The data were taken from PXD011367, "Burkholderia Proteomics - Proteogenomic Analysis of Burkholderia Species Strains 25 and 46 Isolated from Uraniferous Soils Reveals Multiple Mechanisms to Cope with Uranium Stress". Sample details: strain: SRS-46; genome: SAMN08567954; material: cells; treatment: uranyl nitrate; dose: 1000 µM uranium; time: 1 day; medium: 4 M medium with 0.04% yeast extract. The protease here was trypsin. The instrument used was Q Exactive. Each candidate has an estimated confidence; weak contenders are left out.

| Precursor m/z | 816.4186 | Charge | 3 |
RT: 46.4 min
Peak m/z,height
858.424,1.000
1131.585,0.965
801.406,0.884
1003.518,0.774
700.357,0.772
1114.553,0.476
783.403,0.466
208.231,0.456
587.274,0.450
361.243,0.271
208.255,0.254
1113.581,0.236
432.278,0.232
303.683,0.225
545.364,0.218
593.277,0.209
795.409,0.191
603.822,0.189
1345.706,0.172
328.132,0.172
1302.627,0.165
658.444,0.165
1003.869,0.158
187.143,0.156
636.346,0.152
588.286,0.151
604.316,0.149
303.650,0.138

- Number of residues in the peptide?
  Length: 22 residues.

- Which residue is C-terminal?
  Lysine, symbol K.

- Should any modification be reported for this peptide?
  Yes, this peptide has oxidation on M10.

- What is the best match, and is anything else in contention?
  VSRDEITGPM(+15.99)TLQDDDILATIK
Match confidence: 0.99

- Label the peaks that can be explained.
  858.424	b8
1131.585	y10
801.406	b7
1003.518	y9
700.357	b6
1114.553	y10-NH3
783.403	b7-H2O
587.274	b5
361.243	y3
1113.581	y10-H2O
432.278	y4
545.364	y5
593.277	b11-H2O++
795.409	y14++
1345.706	y12
658.444	y6

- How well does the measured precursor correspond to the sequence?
  m/z (calc) = 816.4160; error = +3.2 ppm.

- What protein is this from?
  DNA-directed RNA polymerase subunit beta (rpoB, A0A2S8I1E8, Burkholderia cepacia), residues 415 to 436.

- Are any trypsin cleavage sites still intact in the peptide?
  Number missed: 1, directly after R3.

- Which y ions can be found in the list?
  y3, y4, y5, y6, y9, y10, y12 and y14.